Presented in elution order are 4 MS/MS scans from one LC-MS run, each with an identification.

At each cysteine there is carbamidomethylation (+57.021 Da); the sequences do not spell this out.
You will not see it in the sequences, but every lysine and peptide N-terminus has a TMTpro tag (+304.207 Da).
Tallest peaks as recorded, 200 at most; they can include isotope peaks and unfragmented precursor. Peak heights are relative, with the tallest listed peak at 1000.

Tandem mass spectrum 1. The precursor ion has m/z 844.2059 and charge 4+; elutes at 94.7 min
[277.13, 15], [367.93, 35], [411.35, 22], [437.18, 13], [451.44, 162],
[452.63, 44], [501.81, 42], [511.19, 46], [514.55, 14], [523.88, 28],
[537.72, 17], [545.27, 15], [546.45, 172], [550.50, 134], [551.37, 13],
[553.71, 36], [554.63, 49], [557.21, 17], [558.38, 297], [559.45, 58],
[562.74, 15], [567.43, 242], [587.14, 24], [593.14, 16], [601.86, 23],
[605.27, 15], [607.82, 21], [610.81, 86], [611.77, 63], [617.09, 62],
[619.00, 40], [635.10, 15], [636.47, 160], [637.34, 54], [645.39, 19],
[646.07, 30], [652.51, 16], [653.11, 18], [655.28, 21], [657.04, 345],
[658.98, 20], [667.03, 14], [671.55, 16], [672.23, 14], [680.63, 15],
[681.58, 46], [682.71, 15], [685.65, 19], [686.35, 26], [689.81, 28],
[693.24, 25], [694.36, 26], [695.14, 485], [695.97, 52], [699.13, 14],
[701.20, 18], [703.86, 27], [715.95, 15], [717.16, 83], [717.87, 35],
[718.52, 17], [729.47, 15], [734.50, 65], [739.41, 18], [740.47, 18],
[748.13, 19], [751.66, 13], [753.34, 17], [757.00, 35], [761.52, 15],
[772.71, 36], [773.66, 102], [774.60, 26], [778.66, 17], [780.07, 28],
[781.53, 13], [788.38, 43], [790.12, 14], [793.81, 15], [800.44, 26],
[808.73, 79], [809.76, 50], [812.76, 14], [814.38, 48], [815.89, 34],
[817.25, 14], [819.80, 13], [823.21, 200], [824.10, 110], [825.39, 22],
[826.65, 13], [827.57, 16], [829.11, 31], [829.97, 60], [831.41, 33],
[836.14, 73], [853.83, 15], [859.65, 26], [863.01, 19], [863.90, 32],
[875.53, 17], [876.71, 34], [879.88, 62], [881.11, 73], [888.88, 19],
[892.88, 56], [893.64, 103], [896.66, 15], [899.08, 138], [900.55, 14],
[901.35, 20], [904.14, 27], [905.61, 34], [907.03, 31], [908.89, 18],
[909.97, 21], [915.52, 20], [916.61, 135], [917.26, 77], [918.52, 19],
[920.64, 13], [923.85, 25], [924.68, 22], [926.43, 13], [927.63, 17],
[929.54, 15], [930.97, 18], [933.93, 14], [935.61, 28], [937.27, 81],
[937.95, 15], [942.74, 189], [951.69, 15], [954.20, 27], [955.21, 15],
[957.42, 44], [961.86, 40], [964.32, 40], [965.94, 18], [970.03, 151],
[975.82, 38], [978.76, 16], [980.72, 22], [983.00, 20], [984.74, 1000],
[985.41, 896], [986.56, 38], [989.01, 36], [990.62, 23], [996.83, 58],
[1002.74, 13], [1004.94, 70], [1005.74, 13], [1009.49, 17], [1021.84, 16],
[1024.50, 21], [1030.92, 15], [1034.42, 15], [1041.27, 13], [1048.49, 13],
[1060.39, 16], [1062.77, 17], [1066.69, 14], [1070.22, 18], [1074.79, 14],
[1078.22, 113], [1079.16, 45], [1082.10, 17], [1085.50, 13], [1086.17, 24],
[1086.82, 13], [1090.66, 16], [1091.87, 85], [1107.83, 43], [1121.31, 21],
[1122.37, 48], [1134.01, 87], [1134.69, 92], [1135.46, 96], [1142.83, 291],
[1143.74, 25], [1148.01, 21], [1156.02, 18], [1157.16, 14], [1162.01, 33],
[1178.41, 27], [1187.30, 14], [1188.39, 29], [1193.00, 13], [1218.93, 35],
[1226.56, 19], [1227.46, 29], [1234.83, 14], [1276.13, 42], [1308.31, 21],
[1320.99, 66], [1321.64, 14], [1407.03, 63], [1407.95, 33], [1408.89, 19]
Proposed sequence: APSEEDSLSSVPISPYKDEPWK (high, 99%)
Annotation: 451.44 y1, 452.63 y1 13C, 567.43 b8^2, 610.81 b9^2, 657.04 y11^3, 695.14 b11-18^2, 734.50 y3, 984.74 y11^2

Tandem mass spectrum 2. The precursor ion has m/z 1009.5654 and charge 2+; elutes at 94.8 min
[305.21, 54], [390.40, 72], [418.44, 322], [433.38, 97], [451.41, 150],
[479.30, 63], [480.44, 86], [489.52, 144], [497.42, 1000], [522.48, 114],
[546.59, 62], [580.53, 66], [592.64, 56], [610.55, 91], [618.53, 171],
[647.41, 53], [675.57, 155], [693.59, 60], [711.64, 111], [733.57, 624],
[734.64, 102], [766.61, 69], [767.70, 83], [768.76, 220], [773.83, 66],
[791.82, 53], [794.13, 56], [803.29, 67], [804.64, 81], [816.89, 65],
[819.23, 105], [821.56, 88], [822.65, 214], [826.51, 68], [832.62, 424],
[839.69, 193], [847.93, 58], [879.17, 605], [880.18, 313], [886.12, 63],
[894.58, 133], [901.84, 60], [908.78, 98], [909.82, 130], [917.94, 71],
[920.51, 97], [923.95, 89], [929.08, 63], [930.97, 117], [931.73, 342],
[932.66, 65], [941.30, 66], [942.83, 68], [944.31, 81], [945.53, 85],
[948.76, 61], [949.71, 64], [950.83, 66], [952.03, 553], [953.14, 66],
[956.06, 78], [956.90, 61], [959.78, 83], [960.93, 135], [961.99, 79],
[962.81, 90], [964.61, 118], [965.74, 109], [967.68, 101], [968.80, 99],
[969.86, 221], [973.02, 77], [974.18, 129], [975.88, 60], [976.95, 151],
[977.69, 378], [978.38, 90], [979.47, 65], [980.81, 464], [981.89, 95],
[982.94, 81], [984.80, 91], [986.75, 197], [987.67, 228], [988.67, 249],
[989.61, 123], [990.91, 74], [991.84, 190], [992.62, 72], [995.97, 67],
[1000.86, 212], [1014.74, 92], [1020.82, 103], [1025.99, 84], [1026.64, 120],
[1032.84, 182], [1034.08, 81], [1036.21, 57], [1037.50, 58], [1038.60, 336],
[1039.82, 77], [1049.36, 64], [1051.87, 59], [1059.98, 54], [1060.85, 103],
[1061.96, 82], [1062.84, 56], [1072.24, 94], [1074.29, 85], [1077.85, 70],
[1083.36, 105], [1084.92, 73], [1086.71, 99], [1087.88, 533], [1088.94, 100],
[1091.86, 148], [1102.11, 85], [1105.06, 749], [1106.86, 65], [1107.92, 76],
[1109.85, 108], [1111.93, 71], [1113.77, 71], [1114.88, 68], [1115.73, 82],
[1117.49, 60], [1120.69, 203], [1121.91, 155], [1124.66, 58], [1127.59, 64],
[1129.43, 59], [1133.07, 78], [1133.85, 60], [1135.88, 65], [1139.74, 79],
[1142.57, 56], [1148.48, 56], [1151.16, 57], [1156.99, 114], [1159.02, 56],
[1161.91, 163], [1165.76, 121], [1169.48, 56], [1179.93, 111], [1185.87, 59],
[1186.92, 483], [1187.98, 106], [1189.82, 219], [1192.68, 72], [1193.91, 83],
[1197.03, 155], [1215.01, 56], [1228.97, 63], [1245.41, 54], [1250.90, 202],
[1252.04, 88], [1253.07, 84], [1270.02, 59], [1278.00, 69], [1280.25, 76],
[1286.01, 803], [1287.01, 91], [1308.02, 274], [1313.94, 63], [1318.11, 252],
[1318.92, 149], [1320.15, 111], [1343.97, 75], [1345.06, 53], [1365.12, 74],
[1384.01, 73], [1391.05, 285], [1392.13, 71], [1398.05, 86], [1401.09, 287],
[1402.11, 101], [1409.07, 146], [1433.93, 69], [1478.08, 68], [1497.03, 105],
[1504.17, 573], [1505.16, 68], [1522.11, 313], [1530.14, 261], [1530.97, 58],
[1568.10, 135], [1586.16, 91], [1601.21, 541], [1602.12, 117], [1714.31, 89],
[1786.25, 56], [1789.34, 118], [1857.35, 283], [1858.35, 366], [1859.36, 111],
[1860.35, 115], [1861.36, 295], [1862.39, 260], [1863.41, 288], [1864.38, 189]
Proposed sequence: LAEDVVTFQTLPPQR (high, 99%)
Annotation: 390.40 a1, 418.44 b1, 489.52 b2, 497.42 y4, 592.64 y5-18, 610.55 y5, 618.53 b3, 693.59 y6-18, 711.64 y6, 733.57 b4, 734.64 b4 13C, 804.64 a5, 822.65 y7-17, 832.62 b5, 839.69 y7, 931.73 b6, 932.66 b6 13C, 986.75 y8, 1000.86 precursor-18^2, 1014.74 b7-18, 1032.84 b7, 1087.88 y9, 1088.94 y9 13C, 1161.91 b8-18, 1179.93 b8, 1186.92 y10, 1187.98 y10 13C, 1286.01 y11, 1287.01 y11 13C, 1308.02 b9, 1384.01 y12-17, 1391.05 b10-18, 1392.13 b10-18 13C, 1401.09 y12, 1402.11 y12 13C, 1409.07 b10, 1504.17 b11-18, 1522.11 b11, 1530.14 y13, 1530.97 y13 13C, 1601.21 y14

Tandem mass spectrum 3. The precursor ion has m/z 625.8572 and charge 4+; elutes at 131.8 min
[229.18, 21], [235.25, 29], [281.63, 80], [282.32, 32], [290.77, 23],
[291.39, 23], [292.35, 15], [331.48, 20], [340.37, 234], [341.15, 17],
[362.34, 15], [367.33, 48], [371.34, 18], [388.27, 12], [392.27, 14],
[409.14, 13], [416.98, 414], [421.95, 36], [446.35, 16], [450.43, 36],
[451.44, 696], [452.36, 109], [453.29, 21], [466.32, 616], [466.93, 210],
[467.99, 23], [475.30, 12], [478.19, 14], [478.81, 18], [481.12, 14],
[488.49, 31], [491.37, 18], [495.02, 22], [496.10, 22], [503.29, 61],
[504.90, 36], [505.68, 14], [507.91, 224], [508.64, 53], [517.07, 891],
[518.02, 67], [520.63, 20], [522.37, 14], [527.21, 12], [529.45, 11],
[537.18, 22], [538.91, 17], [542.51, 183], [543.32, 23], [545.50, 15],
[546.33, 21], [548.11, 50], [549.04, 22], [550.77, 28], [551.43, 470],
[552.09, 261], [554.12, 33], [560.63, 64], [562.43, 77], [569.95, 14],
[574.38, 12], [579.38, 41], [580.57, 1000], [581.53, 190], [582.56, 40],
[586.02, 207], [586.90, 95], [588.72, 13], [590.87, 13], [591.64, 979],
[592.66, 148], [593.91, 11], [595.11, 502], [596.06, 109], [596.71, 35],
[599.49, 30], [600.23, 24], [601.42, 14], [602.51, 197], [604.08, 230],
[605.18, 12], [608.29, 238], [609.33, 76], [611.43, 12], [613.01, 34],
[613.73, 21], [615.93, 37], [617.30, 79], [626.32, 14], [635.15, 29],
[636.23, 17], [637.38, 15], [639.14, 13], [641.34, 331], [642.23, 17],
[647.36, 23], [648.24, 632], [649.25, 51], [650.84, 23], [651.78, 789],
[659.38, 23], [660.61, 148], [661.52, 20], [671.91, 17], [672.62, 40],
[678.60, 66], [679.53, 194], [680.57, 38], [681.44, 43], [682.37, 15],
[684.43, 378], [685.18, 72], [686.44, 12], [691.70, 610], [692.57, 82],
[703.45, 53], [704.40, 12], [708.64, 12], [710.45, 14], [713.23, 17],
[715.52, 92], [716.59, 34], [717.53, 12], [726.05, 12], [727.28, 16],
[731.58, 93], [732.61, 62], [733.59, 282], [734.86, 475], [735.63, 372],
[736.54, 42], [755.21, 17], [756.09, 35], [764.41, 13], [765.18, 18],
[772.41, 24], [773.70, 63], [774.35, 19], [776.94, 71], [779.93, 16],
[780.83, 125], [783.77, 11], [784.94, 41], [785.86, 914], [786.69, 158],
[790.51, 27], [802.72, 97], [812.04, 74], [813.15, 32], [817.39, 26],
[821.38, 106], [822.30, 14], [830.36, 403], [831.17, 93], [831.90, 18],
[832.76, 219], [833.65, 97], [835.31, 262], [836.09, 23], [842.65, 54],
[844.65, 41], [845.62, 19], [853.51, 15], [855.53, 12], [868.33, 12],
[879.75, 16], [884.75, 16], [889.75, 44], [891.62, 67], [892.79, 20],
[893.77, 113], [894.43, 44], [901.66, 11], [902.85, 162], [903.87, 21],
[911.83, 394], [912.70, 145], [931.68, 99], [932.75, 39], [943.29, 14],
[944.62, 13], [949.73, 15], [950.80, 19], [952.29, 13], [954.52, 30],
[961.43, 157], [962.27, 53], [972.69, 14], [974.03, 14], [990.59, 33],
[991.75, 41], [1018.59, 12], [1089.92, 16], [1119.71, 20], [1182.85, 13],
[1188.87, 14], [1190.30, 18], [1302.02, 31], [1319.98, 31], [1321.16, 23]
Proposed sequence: GEIEVVTSSLPELYVEK (high, 99%)
Annotation: 340.37 y3^2, 416.98 b5^2, 451.44 y1, 452.36 y1 13C, 517.07 b7^2, 551.43 b8-18^2, 580.57 y2, 581.53 y2 13C, 591.64 y7^2, 595.11 b9-18^2, 604.08 b9^2, 648.24 y8^2, 651.78 b10-18^2, 660.61 b10^2, 679.53 y3, 680.57 y3 13C, 691.70 y9^2, 715.52 b4-18, 716.59 b4-18 13C, 733.59 b4, 734.86 y10^2, 785.86 y11^2, 830.36 b13^2, 832.76 b5, 833.65 b5 13C, 835.31 y12^2, 842.65 y4, 902.85 b14-18^2, 911.83 b14^2, 931.68 b6, 932.75 b6 13C, 961.43 b15^2, 1319.98 b10, 1321.16 b10 13C

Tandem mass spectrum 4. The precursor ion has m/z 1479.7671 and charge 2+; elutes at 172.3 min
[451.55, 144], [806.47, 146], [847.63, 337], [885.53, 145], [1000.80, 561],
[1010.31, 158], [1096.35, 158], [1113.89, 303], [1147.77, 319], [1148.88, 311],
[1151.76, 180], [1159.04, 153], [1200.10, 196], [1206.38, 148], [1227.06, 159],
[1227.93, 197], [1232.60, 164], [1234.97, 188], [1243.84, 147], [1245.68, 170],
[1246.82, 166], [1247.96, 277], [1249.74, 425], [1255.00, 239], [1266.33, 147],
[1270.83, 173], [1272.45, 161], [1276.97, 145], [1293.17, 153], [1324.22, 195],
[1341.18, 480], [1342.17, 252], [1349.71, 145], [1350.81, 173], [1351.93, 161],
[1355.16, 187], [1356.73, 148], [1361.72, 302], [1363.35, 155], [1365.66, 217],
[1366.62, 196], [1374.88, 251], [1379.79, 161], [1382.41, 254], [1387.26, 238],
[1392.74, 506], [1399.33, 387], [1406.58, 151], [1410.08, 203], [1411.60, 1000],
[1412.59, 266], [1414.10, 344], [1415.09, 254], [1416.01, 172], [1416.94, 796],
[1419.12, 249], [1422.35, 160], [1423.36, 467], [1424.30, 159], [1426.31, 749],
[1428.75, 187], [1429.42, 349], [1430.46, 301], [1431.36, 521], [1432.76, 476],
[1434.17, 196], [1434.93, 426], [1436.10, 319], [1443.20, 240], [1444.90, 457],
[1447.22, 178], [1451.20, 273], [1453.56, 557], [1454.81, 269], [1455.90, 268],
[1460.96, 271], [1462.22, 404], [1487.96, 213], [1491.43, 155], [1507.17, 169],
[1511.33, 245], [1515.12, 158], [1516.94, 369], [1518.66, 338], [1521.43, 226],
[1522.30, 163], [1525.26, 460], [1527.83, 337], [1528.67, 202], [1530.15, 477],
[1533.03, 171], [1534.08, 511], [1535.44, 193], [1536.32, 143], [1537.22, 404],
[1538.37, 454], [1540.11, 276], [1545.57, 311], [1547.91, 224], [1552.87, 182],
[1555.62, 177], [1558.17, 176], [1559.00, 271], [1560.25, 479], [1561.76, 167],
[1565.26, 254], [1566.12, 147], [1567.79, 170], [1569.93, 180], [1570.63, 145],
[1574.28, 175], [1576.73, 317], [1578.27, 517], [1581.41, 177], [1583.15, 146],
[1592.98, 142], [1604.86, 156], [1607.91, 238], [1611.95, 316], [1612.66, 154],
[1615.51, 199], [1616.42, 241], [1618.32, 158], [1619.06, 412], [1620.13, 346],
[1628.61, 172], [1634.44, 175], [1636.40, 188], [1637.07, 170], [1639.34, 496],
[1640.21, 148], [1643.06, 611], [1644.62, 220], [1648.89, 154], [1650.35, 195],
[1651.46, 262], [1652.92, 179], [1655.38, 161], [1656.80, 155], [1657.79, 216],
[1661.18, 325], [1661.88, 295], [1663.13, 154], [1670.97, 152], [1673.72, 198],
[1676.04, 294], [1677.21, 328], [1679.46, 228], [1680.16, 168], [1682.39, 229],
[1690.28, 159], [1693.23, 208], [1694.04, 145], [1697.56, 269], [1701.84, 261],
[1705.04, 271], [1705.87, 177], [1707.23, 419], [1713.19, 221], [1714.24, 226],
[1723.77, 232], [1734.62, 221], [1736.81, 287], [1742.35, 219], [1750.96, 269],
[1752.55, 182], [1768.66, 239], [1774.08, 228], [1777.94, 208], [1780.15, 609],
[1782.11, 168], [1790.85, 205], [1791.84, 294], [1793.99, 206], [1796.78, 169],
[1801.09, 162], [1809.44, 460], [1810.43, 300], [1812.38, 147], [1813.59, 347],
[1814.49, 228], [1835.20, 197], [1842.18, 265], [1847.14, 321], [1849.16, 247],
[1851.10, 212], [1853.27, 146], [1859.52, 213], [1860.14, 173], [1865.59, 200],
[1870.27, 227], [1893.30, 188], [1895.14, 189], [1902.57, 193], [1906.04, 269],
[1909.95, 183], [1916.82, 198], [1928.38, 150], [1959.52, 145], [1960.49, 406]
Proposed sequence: SYYEANDVTSAINIIDEAFSK (fairly high, 90%)
Annotation: 451.55 y1, 847.63 b4, 1000.80 y6, 1113.89 y7, 1147.77 b7, 1227.06 y8, 1341.18 y9, 1342.17 y9 13C, 1416.94 b10-18, 1434.93 b10, 1436.10 b10 13C, 1487.96 b11-18, 1525.26 y11, 1611.95 y12, 1619.06 b12, 1620.13 b12 13C, 1713.19 y13, 1714.24 y13 13C, 1812.38 y14

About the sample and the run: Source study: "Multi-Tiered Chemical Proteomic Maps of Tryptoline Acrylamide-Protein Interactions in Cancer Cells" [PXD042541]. The sample was prepared from Homo sapiens. Experimental condition: strain: Ramos; material: cells. Peptides were generated by digestion with trypsin. Fragmentation technique: CID. The fragment scans are low resolution (about ±0.5 m/z).